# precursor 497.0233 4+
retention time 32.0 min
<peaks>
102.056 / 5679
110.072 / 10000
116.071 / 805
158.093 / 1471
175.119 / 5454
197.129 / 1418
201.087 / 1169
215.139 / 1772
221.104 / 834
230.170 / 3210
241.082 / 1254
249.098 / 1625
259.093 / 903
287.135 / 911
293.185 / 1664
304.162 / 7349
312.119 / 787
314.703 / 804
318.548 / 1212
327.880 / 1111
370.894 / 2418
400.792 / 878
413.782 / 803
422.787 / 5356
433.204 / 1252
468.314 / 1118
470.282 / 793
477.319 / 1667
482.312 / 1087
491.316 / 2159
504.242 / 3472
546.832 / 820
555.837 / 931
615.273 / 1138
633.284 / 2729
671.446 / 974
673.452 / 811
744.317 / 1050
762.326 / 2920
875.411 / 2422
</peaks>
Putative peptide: (+229.16)-K(+229.16)IQH(+15.99)ELEEAEER, 25%; else (+229.16)-K(+229.16)LQH(+15.99)ELEEAEER, 25%
Measured neutral mass: 1984.064 Da
Ion assignments, assuming the first: immonium E (102.056), immonium H (110.072), y1-NH3 (158.093), y1 (175.119), EA internal (201.087), intact tag (230.170), EE-H2O internal (241.082), EE internal (259.093), y2-NH3 (287.135), y2 (304.162), b4³⁺ (327.880), b5³⁺ (370.894), y3 (433.204), b4-H2O²⁺ (482.312), b4²⁺ (491.316), y4 (504.242), b5-H2O²⁺ (546.832), b5²⁺ (555.837), y5-H2O (615.273), y5 (633.284), y6-H2O (744.317), y6 (762.326), y7 (875.411)

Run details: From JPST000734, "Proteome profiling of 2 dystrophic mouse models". Biological source: Mus musculus. Experimental condition: strain: C57BL/6 background; material: tibialis anterior muscle; health: mixed: healthy and Duchenne muscular dystrophy models; time: 16 weeks of age; multiplexed genotypes: wild type, mdx, mdx52 (3 mice each); fraction: IEF fraction 69. Proteins were proteolysed with trypsin. Instrument: Q Exactive, HCD.